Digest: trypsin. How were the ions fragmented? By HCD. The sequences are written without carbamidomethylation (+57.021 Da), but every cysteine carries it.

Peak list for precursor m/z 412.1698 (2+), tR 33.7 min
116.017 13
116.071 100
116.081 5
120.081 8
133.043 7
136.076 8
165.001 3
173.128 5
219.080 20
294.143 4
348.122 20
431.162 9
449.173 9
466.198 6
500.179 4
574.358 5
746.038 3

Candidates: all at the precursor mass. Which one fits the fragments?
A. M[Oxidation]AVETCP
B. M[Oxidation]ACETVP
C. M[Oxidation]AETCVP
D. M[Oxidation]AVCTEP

C fits best. Matches (b and y ions) = 2 for A, 2 for B, 4 for C and 2 for D.

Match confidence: 98%
Fragment assignments:
- y1, 116.071
- immonium C(cam), 133.043
- b2, 219.080
- b3, 348.122
- b4-H2O, 431.162
- b4, 449.173